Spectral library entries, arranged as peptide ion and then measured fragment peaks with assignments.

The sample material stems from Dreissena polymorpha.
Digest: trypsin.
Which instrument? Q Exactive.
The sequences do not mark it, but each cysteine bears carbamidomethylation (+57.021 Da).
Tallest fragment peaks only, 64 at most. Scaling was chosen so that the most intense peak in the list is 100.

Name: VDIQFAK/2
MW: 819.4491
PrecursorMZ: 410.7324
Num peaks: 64
70.066 12
72.081 100 Imm-V
74.061 2
84.045 4 Imm-Q-NH3
84.081 16 Imm-K-NH3
86.097 56 Imm-L/I
86.103 2
88.040 1 Imm-D
98.097 1
101.071 5 Imm-Q
102.055 1
104.053 6
110.072 4
112.088 1
115.087 2
120.081 11 Imm-F
127.087 5
129.102 19 y1-H2O
130.086 6 y1-NH3
136.076 25
143.118 6
147.113 14 y1
156.102 4
157.134 5
158.093 3
169.097 9
171.113 1
173.129 5
175.119 17
183.113 2
187.108 11 a2
201.123 31 y2-NH3
201.143 1
215.103 7 b2
217.136 1
218.150 10 y2
219.149 2
229.118 8 int(DI)
242.149 8 int(IQ)
249.160 10
258.091 2
273.145 6
288.203 1
298.187 5
345.224 4
347.171 6 int(QFA)
357.175 9 int(DIQ)
365.219 14 y3
389.219 3 int(IQF)
443.227 1
448.233 3
458.311 2
460.253 8 int(IQFA)
474.266 2
475.266 2 y4-H2O
476.255 6 y4-NH3
493.275 5 y4
504.246 4 int(DIQF)
545.286 15
591.293 7
595.369 1
606.362 6 y5
637.339 3
721.391 8 y6
ID confidence: 0.99